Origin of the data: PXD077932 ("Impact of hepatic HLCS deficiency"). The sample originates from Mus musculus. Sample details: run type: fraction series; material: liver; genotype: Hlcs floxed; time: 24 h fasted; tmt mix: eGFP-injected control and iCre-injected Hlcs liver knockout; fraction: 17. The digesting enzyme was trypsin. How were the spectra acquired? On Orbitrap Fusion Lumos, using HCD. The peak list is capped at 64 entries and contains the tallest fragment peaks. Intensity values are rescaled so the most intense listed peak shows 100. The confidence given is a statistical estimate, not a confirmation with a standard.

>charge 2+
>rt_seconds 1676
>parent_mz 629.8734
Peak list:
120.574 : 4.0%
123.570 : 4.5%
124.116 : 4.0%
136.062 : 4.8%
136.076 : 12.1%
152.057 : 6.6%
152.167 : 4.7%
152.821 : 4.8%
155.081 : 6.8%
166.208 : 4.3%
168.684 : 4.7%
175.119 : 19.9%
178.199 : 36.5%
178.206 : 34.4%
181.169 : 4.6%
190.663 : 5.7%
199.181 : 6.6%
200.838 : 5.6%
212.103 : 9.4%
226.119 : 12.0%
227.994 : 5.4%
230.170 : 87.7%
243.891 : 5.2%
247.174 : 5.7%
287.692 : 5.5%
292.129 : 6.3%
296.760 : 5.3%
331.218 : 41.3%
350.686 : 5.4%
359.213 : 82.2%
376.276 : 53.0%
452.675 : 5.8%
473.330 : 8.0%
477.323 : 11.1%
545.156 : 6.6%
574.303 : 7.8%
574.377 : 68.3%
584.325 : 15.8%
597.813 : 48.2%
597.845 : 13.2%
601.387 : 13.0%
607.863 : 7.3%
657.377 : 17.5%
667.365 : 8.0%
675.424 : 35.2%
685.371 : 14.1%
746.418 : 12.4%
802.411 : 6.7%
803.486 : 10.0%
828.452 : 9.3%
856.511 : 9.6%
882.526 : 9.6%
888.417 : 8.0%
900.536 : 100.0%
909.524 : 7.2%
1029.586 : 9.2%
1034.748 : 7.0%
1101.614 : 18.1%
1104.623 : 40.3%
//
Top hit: (tmt)-EPQTPTK(tmt) - 0.99
Mods: a TMT 6/10/11-plex tag on the N-terminus and a TMT 6/10/11-plex tag on K7
Elemental formula: C50[13C]8H97N11[15N]2O17
Theoretical neutral mass: 1257.7334 Da
Intensity explained: 55%
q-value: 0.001
Order taken from the database: none
Fragment ions: y1+ 376.276 | y2+ 477.323 | y3+ 574.377 | y4+ 675.424 | y5+ 803.486 | y6+ 900.536 | b1+ 359.213 | b3+ 584.325 | b4+ 685.371 | y6-H2O+ 882.526 | b4-H2O+ 667.365 | a1+ 331.218 | a4+ 657.377 | internal PQ 226.119 | whole tag 230.170